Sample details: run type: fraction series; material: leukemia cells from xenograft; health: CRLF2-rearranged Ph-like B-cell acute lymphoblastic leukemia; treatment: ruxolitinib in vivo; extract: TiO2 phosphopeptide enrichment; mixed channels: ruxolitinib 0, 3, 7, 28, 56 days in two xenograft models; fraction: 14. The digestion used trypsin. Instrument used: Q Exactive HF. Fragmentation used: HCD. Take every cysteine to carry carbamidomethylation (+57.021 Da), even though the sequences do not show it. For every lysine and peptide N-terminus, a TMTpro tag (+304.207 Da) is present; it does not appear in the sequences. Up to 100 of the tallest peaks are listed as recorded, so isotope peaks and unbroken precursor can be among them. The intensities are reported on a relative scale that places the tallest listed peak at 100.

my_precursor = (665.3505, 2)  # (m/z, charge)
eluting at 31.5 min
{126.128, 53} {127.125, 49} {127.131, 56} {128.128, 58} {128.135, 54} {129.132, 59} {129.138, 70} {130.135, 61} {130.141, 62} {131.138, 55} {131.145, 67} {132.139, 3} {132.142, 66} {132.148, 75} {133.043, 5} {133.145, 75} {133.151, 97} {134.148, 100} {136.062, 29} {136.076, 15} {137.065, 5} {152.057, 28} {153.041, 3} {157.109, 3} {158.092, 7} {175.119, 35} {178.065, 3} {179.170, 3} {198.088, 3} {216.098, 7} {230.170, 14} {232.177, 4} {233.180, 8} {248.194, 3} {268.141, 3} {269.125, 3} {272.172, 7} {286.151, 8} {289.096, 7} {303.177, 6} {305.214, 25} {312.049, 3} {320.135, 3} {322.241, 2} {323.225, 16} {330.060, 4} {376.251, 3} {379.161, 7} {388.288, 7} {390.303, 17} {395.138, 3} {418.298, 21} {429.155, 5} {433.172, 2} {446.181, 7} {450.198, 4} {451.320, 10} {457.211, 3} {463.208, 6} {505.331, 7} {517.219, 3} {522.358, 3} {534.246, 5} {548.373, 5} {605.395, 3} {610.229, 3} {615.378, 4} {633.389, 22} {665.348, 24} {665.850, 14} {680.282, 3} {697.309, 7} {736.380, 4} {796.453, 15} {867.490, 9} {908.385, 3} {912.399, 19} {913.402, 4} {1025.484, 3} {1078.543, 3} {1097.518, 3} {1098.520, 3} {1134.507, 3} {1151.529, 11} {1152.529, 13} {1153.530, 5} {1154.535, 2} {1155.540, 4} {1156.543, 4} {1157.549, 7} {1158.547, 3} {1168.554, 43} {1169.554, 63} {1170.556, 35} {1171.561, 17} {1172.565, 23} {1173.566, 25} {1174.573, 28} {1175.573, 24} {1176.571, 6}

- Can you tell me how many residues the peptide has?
  Residue count: 8.

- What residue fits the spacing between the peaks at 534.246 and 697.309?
  The gap is 163.063, which matches tyrosine (Y), residue mass 163.063.

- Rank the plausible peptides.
  1. ISQYACQR (99%)

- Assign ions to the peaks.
  126.128: reporter ion, 127.125: reporter ion, 127.131: reporter ion, 128.128: reporter ion, 128.135: reporter ion, 129.132: reporter ion, 129.138: reporter ion, 130.135: reporter ion, 130.141: reporter ion, 131.138: reporter ion, 131.145: reporter ion, 132.139: reporter ion, 132.142: reporter ion, 132.148: reporter ion, 133.043: imm C(cam), 133.145: reporter ion, 133.151: reporter ion, 134.148: reporter ion, 136.076: imm Y, 157.109: y1-H2O, 158.092: y1-NH3, 175.119: y1, 286.151: y2-NH3, 303.177: y2, 305.214: whole tag, 379.161: SQY internal, 390.303: a1, 395.138: YAC internal, 418.298: b1, 446.181: y3-NH3, 450.198: SQYA internal, 463.208: y3, 505.331: b2, 517.219: y4-NH3, 534.246: y4, 605.395: a3, 615.378: b3-H2O, 633.389: b3, 665.348: prec 2+, 665.850: prec 2+ 13C, 680.282: y5-NH3, 697.309: y5, 796.453: b4, 867.490: b5, 912.399: y7, 913.402: y7 13C